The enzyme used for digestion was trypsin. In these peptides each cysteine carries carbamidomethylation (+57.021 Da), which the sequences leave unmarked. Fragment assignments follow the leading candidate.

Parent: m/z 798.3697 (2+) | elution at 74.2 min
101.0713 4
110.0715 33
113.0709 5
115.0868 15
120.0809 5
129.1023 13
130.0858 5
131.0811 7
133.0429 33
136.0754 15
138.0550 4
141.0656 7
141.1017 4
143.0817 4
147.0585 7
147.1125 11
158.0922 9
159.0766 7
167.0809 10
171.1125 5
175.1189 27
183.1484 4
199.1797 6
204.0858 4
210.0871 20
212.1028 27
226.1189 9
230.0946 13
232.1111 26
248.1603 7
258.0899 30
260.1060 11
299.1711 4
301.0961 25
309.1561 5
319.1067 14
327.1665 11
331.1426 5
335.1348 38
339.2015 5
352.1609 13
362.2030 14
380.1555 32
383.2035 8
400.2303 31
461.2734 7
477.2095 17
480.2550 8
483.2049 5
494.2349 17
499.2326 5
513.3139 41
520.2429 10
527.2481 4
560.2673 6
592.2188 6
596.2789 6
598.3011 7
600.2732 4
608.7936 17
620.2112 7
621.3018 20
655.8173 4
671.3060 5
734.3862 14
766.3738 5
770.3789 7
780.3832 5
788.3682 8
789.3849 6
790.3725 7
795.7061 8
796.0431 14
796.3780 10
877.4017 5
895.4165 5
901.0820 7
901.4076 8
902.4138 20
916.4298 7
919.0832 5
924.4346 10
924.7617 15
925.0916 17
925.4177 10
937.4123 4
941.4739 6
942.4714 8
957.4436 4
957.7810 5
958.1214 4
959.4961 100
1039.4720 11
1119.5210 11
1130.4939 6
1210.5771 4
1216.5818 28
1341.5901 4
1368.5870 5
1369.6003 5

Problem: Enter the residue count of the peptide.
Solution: Its length is 14 residues.

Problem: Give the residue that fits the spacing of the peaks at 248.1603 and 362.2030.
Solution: With a residue mass of 114.0429, asparagine (N) matches the gap of 114.0427.

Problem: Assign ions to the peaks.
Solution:
147.1125,y1
248.1603,y2
362.2030,y3
461.2734,y4
621.3018,y5
734.3862,y6
959.4961,y8
480.2550,y8^2
1119.5210,y9
560.2673,y9^2
1216.5818,y10
608.7936,y10^2
380.1555,b4
477.2095,b5
129.1023,y1-H2O
130.0858,y1-NH3
942.4714,y8-NH3
620.2112,b6-NH3
141.0656,a2
352.1609,a4
309.1561,internal PNP
339.2015,internal PQL
483.2049,internal PCPQ
499.2326,internal CPQL
598.3011,internal PQLCV
101.0713,Q immonium
133.0429,C(cam) immonium

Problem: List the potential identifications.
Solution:
* [Gln->pyro-Glu]-QGPNPCPQLCVNTK (99%)

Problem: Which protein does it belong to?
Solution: Thrombomodulin (Thbd, P15306), residues 330 to 343; it is shared, with other genes numbering 1.

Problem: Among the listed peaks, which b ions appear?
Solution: b4 and b5.

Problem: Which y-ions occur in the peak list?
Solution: y1, y2, y3, y4, y5, y6, y8, y9 and y10.